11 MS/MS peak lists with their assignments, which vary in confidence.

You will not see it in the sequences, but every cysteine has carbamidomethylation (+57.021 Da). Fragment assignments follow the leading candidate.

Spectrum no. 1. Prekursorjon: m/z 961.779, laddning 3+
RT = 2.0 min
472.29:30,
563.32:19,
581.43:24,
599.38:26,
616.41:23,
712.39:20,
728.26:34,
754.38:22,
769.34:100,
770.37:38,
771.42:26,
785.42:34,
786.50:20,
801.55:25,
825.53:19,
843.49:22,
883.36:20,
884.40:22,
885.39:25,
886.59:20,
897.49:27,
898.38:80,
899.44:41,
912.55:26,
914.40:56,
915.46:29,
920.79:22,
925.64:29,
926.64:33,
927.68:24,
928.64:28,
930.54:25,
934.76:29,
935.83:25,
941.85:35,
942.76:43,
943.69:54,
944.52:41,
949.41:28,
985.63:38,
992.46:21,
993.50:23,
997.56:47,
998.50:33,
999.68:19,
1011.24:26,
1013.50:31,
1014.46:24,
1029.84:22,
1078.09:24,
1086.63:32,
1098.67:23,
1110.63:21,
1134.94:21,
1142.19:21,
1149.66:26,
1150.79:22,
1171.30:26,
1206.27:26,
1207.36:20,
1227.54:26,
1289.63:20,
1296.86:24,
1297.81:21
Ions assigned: b6+ (599.38) | y5+ (728.26) | y6+ (785.42) | y6+ isotope (786.50) | y7+ or b9+ (914.40) | y16++ (941.85) | y17++ or b19++ (985.63) | y8+ (1013.50) | y8+ isotope (1014.46) | y10+ (1227.54)
Peptide: EGVITVEEGSGLENELDVVEGM(diox)QFDR 35%

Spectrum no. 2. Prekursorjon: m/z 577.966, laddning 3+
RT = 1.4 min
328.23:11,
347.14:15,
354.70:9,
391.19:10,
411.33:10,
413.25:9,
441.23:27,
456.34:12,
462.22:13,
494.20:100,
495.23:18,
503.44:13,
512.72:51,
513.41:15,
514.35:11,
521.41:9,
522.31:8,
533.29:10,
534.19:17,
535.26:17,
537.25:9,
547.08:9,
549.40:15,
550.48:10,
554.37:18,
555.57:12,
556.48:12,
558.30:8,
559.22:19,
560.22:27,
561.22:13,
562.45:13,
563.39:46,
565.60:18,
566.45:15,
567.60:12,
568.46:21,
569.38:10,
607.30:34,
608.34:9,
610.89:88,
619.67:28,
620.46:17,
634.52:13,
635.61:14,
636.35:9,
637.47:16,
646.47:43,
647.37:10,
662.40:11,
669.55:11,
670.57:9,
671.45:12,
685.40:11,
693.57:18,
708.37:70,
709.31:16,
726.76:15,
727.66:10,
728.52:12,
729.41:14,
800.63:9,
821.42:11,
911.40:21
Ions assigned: b3+ (328.23) | y3+ (347.14) | b4+ (441.23) | b9++ (456.34) | y4+ (494.20) | y4+ isotope (495.23) | b10++ (512.72) | b11++ (563.39) | y5+ (607.30) | y5+ isotope (608.34) | b12-H2O++ (610.89) | y12++ (646.47) | b13++ (693.57) | y6+ (708.37) | y6+ isotope (709.31) | y7+ (821.42) | b9+ (911.40)
Peptide: (ac)-LGDLPTSGQITLFDGR 75%

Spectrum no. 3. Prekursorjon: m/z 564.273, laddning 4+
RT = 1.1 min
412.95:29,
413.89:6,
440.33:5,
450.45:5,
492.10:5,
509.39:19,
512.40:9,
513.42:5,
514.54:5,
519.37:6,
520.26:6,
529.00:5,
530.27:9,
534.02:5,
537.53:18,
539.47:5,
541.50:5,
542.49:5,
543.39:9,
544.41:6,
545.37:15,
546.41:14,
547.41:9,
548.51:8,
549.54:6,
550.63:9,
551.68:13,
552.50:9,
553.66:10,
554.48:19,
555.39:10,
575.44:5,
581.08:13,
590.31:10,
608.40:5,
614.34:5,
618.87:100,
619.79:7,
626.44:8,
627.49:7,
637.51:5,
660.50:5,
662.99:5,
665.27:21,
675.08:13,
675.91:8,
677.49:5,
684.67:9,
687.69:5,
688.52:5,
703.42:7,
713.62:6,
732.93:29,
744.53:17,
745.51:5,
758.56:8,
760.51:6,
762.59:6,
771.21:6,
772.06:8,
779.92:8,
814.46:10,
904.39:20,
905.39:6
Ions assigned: b9++ (509.39) | b5+ (512.40) | y13+++ (543.39) | y4+ (590.31) | y10++ (618.87) | b6+ (626.44) | y12++ (732.93) | y13++ (814.46) | b8+ (904.39) | b8+ isotope (905.39)
Peptide: ISLVVNYDIPMDSESYVH(ox)R selected as M+1 45% / ISLVVNYDIPM(ox)DSESYVHR selected as M+1 30% / ISLVVNYDIP(ox)MDSESYVHR selected as M+1 5%
Too few site-determining ions to place the modification firmly.

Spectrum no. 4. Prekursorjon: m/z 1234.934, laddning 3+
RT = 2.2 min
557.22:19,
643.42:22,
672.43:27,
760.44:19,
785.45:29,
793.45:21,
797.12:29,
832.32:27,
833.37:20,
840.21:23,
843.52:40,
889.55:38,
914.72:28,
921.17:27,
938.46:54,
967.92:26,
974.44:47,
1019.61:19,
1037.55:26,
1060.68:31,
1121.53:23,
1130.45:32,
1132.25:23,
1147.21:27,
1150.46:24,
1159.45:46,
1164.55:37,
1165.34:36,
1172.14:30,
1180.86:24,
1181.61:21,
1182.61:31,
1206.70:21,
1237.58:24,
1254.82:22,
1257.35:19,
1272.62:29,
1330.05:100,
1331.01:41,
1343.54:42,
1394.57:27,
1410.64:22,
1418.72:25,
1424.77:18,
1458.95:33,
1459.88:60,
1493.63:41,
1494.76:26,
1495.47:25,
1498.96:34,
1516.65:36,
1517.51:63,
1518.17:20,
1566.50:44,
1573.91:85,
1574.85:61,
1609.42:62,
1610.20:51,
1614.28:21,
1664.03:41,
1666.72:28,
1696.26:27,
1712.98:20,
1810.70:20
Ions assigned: b5+ (557.22) | b6+ or b12++ (672.43) | y6+ (760.44) | y14++ (797.12) | y15++ (832.32) | b17++ (914.72) | y17++ (938.46) | y18++ (974.44) | y8+ (1037.55) | y21++ (1130.45) | y9+ (1150.46) | b10+ (1159.45) | y32+++ (1164.55) | y22++ (1180.86) | y23++ (1237.58) | y24++ (1272.62) | y25++ (1330.05) | b12+ (1343.54) | y26++ (1394.57) | y12-H2O+ (1418.72) | y27++ (1458.95) | y13+ (1493.63) | y13+ isotope (1494.76) | y28++ (1516.65) | y29++ (1573.91) | y30++ (1609.42) | y15+ (1664.03) | b32++ (1696.26)
Peptide: VLCLADDEQDALTQLAAVLAVGSQALW(kyn)SDDAFHR 80%

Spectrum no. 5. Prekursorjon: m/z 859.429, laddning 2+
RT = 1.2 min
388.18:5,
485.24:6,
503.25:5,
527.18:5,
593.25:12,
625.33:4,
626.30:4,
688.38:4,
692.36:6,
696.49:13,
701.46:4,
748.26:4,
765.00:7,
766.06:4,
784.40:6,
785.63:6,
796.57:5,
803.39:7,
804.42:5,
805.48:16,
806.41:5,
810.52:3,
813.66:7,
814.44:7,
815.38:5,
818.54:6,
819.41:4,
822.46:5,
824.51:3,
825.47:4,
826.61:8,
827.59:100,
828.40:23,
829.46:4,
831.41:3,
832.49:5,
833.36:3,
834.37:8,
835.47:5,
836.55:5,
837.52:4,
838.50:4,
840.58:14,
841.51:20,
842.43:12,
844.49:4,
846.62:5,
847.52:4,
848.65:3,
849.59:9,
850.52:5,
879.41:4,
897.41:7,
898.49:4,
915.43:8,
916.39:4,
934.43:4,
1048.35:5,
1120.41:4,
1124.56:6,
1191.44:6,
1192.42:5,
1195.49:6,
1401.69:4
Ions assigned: y9++ (503.25) | y5+ (593.25) | y6+ (692.36) | y7+ (805.48) | y7+ isotope (806.41) | precursor-H2O++ (849.59) | y8+ (934.43) | b11+ (1124.56)
Peptide: GNLQIADAELVGETMR selected as M+1 75% / GN(deam)LQIADAELVGETMR 5%
The 1 Da shift has two readings: isotope or deamidation.

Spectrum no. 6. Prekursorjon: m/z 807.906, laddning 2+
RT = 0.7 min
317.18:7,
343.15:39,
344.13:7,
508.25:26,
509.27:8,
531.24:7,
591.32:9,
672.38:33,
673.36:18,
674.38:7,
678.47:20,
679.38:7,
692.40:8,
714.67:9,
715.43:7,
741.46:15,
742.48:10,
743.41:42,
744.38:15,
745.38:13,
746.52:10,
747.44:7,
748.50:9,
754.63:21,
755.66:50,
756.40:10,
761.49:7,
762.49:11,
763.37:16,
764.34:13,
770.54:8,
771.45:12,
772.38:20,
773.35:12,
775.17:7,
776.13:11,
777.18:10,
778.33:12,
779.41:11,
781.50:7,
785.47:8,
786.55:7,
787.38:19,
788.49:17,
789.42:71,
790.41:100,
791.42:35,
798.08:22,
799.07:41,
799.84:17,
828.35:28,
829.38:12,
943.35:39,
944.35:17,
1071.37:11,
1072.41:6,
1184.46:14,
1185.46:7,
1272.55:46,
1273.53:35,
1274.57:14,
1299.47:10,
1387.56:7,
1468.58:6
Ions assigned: y3+ (317.18) | b3+ (343.15) | y10++ (508.25) | y7+ (672.38) | y7+ isotope (673.36) | b14++ (678.47) | y8+ (787.38) | precursor-H2O++ (799.07) | b8+ (828.35) | b8+ isotope (829.38) | b9+ (943.35) | b9+ isotope (944.35) | b11+ (1071.37) | b11+ isotope (1072.41) | b12+ (1184.46) | b12+ isotope (1185.46) | y13+ (1272.55) | y13+ isotope (1273.53) | y14+ (1387.56) | b15+ (1468.58)
Peptide: RAN(deam)GAEIDDGAINGIK 95%
Molecular formula: C66H111N21O26; Bond coverage: 10 of 15

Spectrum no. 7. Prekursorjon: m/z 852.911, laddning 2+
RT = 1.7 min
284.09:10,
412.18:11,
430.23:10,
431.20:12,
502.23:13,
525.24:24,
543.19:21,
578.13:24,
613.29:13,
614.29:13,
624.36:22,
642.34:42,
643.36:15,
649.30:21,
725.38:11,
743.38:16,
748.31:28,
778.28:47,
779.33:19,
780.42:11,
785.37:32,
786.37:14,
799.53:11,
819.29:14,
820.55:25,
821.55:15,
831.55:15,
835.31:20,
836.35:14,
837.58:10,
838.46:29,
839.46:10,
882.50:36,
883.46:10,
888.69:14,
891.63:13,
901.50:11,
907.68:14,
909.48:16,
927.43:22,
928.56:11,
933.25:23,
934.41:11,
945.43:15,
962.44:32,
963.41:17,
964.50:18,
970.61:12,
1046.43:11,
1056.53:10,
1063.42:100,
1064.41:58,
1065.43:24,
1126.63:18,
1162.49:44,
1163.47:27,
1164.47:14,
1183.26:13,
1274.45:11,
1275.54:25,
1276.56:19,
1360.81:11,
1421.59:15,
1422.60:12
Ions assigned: y3+ (284.09) | b5-H2O+ (412.18) | b5+ (430.23) | y4+ (431.20) | y5+ (502.23) | b6-H2O+ (525.24) | b6+ (543.19) | b7-H2O+ (624.36) | b7+ (642.34) | b7+ isotope (643.36) | y6+ (649.30) | b8-H2O+ (725.38) | b8+ (743.38) | y7+ (778.28) | y7+ isotope (779.33) | b9-H2O+ (838.46) | b9-H2O+ isotope (839.46) | b10-H2O+ (909.48) | b10+ (927.43) | b10+ isotope (928.56) | y9+ (962.44) | y9+ isotope (963.41) | b11+ (1056.53) | y10+ (1063.42) | y10+ isotope (1064.41) | y11+ (1162.49) | y11+ isotope (1163.47) | b13+ (1274.45) | y12+ (1275.54) | y12+ isotope (1276.56) | b14+ (1421.59) | b14+ isotope (1422.60)
Peptide: SDGGLLVTLAEM(ox)AFAGH 99%
Molecular formula: C74H117N19O25S; Bond coverage: 9 of 16

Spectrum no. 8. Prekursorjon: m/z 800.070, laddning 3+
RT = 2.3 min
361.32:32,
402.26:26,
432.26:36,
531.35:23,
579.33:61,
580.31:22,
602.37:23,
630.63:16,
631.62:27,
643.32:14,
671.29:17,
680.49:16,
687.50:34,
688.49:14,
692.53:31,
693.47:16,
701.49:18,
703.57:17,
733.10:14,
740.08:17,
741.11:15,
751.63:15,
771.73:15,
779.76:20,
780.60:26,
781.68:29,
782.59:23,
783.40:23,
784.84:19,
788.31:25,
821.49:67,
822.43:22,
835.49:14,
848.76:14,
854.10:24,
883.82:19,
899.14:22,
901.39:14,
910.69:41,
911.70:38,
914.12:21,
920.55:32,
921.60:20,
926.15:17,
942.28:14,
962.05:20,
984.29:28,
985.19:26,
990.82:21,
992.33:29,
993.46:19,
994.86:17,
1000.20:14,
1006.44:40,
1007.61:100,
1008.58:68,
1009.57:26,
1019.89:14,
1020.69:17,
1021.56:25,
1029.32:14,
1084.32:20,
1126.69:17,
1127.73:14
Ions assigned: y3+ (361.32) | y4+ (432.26) | y5+ (579.33) | y5+ isotope (580.31) | b6+ (643.32) | b13-H2O++ (687.50) | y6+ (692.53) | y6+ isotope (693.47) | b14++ (740.08) | b15-H2O++ (780.60) | y7+ (821.49) | y7+ isotope (822.43) | b16++ (854.10) | b17++ (910.69) | y8+ (920.55) | y8+ isotope (921.60) | b18++ (984.29) | b9+ (1006.44) | y9+ (1007.61) | y9+ isotope (1008.58) | b21++ (1126.69)
Peptide: LAE(me)GEEYTVGQSISVELFADVK 10% / LAEGE(me)EYTVGQSISVELFADVK 10% / LAEGEE(me)YTVGQSISVELFADVK 10%
Too few site-determining ions to place the modification firmly.

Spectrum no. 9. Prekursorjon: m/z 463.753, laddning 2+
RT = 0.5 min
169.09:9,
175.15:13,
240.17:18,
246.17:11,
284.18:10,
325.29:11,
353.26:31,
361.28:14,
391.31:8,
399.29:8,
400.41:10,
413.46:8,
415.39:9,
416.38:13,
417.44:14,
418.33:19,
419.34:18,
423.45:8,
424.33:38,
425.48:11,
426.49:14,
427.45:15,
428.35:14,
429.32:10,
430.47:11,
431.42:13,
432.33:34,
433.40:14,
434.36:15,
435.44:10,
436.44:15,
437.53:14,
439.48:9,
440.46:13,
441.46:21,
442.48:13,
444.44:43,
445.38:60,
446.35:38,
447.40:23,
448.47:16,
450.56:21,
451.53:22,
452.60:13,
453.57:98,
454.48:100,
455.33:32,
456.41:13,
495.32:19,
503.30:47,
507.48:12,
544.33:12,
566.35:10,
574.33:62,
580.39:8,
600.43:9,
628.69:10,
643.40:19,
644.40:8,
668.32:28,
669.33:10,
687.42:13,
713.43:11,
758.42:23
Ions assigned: b2+ (169.09) | y1+ (175.15) | b3+ (240.17) | y2+ (246.17) | a4+ (325.29) | b4+ (353.26) | y3+ (361.28) | b5+ (424.33) | b5+ isotope (425.48) | y4+ (432.33) | y4+ isotope (433.40) | precursor-H2O++ (454.48) | b6+ (495.32) | y5+ (503.30) | b7+ (566.35) | y6+ (574.33) | y7+ (687.42) | y8+ (758.42)
Peptide: (+26)-AAALAAADAR 85%
Bond coverage: 8 of 9

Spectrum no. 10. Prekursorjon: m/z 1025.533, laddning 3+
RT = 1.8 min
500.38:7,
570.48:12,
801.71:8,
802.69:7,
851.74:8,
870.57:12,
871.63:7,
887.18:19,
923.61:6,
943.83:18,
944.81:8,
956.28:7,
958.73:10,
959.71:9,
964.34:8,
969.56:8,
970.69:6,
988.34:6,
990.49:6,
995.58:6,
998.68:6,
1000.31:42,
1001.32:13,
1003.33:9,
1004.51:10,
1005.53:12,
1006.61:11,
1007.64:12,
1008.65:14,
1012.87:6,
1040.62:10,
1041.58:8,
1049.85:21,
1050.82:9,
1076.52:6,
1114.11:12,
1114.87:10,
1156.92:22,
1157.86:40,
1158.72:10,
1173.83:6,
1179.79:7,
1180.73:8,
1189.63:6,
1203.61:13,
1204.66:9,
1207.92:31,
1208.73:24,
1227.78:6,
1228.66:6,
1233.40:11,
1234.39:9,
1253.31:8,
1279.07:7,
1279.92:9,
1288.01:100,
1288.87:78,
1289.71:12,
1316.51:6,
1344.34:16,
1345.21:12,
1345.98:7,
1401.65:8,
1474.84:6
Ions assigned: b5+ (500.38) | y6+ (570.48) | y16++ (851.74) | y8+ (870.57) | y8+ isotope (871.63) | y17++ (887.18) | y18++ (943.83) | y9+ (969.56) | y9+ isotope (970.69) | y19++ (1000.31) | y10+ (1040.62) | y10+ isotope (1041.58) | y20++ (1049.85) | b10+ (1076.52) | y21++ (1114.11) | y22++ (1157.86) | b11+ (1189.63) | y11+ (1203.61) | y11+ isotope (1204.66) | y23++ (1207.92) | b23++ (1253.31) | y24++ (1288.01) | y26++ (1401.65) | y14+ (1474.84)
Peptide: ANSNICTSQ(deam)VLLANIASLYAVYHGPVGLK 70% / ANSN(deam)ICTSQVLLANIASLYAVYHGPVGLK 10% / AN(deam)SNICTSQVLLANIASLYAVYHGPVGLK 10%
Too few site-determining ions to place the modification firmly.

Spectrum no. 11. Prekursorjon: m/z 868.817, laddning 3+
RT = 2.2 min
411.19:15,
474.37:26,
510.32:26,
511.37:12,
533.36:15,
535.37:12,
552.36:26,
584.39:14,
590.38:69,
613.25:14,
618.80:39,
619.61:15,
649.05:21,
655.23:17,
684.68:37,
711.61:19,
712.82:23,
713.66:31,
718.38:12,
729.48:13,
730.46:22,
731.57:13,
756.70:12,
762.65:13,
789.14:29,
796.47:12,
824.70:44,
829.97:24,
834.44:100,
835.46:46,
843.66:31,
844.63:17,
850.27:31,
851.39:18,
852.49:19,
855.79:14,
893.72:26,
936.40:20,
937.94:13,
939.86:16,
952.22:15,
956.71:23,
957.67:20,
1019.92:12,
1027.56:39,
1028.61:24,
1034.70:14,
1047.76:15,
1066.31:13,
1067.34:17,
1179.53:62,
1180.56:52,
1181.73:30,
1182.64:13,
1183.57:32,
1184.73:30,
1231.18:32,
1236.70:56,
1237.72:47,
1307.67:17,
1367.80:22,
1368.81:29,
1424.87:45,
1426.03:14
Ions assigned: b4+ (411.19) | b5+ (510.32) | y5+ (533.36) | y11++ (590.38) | y12++ (618.80) | b13++ (649.05) | b14++ (684.68) | b15++ (712.82) | b7+ (730.46) | b7+ isotope (731.57) | y16++ (789.14) | y17++ (824.70) | y8+ (834.44) | y8+ isotope (835.46) | b8+ (843.66) | b8+ isotope (844.63) | y19++ (937.94) | b9+ (956.71) | b10+ (1027.56) | b10+ isotope (1028.61) | y21++ (1047.76) | y11+ (1179.53) | y11+ isotope (1180.56) | b12+ (1183.57) | b12+ isotope (1184.73) | y12+ (1236.70) | y12+ isotope (1237.72) | y13+ (1307.67) | b14+ (1367.80) | b15+ (1424.87) | b15+ isotope (1426.03)
Peptide: ISPLVGYLLAGVLAGPFTPGFVADTK selected as M+1 90%
Molecular formula: C125H195N27O33; Bond coverage: 12 of 25

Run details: Proteins were proteolysed with trypsin. Instrument used: LTQ Orbitrap Velos. The fragment scans are low resolution (about ±0.5 m/z).